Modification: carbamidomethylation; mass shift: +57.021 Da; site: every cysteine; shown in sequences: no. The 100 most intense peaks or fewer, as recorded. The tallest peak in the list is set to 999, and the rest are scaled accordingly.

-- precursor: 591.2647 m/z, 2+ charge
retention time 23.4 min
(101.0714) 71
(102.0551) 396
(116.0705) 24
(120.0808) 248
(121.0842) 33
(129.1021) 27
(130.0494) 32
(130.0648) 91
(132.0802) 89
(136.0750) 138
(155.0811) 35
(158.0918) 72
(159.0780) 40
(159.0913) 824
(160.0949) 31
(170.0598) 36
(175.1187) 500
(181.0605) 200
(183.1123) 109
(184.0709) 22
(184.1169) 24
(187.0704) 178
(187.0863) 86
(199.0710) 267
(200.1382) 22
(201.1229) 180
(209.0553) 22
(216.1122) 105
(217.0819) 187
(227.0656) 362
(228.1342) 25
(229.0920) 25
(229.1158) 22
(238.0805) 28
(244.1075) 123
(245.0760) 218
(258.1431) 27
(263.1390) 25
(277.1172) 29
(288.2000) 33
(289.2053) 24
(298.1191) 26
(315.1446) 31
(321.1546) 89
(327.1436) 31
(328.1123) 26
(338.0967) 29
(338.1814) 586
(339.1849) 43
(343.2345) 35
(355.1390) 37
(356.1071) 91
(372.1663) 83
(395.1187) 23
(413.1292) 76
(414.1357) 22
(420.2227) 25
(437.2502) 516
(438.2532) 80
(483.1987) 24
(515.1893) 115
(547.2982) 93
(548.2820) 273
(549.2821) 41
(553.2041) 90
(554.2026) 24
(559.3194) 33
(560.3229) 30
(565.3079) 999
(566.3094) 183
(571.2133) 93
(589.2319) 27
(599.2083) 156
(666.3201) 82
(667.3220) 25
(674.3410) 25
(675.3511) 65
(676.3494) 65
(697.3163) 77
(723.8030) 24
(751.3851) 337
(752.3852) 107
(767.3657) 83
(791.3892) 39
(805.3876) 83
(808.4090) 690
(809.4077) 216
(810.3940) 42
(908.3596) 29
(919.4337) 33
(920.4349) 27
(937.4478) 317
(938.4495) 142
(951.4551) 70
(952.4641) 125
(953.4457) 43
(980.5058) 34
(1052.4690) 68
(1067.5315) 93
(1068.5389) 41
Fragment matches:
175.12 → y1 +R
338.18 → y2 +Y
437.25 → y3 +V
565.31 → y4 +Q
751.39 → y5 +W
808.41 → y6 +G
937.45 → y7 +E
1052.47 → y8 +D
245.08 → b2 +ED
158.09 → y1-NH3
321.15 → y2-NH3
420.22 → y3-NH3
547.30 → y4-H2O
548.28 → y4-NH3
791.39 → y6-NH3
919.43 → y7-H2O
227.07 → b2-H2O
356.11 → b3-H2O
413.13 → b4-H2O
599.21 → b5-H2O
102.06 → a1
217.08 → a2
187.07 → internal EG
200.14 → internal QV-CO
216.11 → internal GW-CO
228.13 → internal QV
244.11 → internal GW
263.14 → internal VY
315.14 → internal WQ
372.17 → internal GWQ
101.07 → Imm-Q
136.08 → Imm-Y
159.09 → Imm-W
160.09 → Imm-W isotope
339.18 → y2 isotope
414.14 → b4-H2O isotope
438.25 → y3 isotope
549.28 → y4-NH3 isotope
566.31 → y4 isotope
752.39 → y5 isotope
809.41 → y6 isotope
920.43 → y7-H2O isotope
938.45 → y7 isotope
Interpretation: EDEGWQVYR (prob. 0.99)
Modified residues: none
Chemical formula: C52H72N14O18
Monoisotopic mass: 1180.5149 Da
Precursor mass error: -0.0 ppm
Taxon: Homo sapiens
Stretches of unproven order: none

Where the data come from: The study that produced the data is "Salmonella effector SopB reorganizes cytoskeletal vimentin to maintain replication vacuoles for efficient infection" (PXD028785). Material from Homo sapiens was analysed. The study asks how the Salmonella Typhimurium effector SopB reorganizes host vimentin around Salmonella-containing vacuoles. Vimentin was immunoprecipitated from mock-treated and Salmonella-infected human epithelial cells, and the co-precipitated host and bacterial proteins were identified by LC-MS/MS. Recorded for this sample: material: cell lysate; extract: anti-vimentin immunoprecipitation. Digestion enzyme: trypsin. Setup: Q Exactive HF, HCD.